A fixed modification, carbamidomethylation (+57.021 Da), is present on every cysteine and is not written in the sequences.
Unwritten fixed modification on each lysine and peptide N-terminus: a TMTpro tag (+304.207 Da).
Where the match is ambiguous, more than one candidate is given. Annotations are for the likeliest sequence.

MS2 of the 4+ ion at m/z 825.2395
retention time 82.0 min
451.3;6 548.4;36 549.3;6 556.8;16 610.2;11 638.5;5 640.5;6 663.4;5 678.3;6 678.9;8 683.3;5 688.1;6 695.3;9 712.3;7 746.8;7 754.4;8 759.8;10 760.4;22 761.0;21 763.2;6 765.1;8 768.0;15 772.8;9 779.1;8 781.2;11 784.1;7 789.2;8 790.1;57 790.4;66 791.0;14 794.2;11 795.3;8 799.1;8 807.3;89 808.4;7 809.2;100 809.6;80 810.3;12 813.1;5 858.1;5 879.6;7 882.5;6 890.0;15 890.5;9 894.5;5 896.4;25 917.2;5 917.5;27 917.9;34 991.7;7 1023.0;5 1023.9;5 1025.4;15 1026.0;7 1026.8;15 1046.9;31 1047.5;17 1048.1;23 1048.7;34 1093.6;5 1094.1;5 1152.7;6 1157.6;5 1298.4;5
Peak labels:
ion	m/z
y1	451.3
y2	548.4
y3	663.4
y6²⁺	640.5
y9²⁺	768.0
y11²⁺	890.0
b4²⁺	556.8
b6²⁺	678.9
b7²⁺	760.4
b8²⁺	809.2
b9²⁺	882.5
b16³⁺	917.9
y2 iso1	549.3
Match: LVYKPFYPM[+15.9949]PSAALKDPK
Posterior probability: 0.99
PTMs: oxidation on M9 | Chemical formula: C132[13C]28H253N25[15N]8O37S | Theoretical neutral mass: 3296.9353 Da | Precursor mass error: -1.9 ppm | Share of listed intensity explained: 26% | Source protein: Dipeptide-binding ABC transporter, periplasmic substrate-binding component (KY5_5211, A0A291QEU3) | Organism: Streptomyces formicae | Observed mass: 3296.929 Da | Residues the ladder does not order: L1-K4, P5-F6, P10-A12, A13-K15

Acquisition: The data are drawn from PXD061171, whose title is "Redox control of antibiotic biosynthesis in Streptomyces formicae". Sample species: Streptomyces formicae. Sample conditions: material: whole-cell biomass; medium: SFM agar; time: 5 days growth. Proteins were digested with trypsin. Precursors were fragmented using CID; instrument: Orbitrap Eclipse. Fragments were measured at unit resolution, so match them within 0.5 m/z.